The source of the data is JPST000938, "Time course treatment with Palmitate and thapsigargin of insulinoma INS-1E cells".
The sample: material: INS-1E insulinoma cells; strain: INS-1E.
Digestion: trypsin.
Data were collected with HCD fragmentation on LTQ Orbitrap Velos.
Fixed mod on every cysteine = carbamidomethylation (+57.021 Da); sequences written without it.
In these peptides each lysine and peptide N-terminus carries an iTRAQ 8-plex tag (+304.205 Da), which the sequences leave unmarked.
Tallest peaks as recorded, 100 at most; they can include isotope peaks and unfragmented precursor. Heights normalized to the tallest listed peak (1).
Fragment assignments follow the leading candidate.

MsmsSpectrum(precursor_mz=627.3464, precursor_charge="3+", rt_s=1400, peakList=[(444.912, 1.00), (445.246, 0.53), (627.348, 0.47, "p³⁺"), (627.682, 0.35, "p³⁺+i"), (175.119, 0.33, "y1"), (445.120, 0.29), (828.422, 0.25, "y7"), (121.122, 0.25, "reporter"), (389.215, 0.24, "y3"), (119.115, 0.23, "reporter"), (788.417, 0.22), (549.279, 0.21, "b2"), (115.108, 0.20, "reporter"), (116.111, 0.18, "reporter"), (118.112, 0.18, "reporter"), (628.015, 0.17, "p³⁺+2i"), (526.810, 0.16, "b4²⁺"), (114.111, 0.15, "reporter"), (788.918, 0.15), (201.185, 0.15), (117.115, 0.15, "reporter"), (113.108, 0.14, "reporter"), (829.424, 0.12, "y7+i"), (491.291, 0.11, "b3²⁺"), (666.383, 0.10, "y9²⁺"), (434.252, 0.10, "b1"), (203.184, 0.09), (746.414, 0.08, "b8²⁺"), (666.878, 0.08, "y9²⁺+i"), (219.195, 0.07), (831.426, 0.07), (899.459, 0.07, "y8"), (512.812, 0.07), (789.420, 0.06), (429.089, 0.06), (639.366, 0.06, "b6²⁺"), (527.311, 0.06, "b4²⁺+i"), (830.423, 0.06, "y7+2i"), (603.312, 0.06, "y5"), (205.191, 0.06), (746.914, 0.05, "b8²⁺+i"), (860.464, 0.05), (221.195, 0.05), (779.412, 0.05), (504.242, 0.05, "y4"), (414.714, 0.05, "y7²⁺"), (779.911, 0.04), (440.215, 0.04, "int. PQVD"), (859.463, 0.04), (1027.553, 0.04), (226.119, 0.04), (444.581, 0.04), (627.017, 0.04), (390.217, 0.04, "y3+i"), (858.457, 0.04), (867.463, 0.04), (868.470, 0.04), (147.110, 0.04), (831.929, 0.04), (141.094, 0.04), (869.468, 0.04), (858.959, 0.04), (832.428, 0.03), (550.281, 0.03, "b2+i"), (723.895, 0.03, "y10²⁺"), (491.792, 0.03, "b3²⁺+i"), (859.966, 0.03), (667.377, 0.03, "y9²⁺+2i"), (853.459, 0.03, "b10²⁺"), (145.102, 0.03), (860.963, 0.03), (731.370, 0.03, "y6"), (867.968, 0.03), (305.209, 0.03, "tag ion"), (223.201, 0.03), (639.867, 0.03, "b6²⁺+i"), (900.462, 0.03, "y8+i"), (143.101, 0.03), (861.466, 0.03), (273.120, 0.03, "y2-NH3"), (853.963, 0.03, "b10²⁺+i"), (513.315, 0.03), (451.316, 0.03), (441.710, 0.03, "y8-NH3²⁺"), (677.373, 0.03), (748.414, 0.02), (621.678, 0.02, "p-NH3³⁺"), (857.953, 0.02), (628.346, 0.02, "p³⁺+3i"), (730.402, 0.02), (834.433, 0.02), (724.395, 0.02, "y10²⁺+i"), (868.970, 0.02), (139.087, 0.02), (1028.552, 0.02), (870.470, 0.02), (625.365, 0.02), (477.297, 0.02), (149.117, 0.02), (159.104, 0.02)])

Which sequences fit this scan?
EDKAPQVDVDR (99%)

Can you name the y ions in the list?
y1, y3, y4, y5, y6, y7, y8, y9 and y10.

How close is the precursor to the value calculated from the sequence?
Theoretical m/z = 627.3493, thus error = -4.6 ppm.

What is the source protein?
Glycine--tRNA ligase (Gars1, Q5I0G4, Rattus norvegicus), residues 72 to 82.

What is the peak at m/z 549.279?
The identity of the m/z 549.279 peak is b2: the first 2 residues (ED), charge 1+.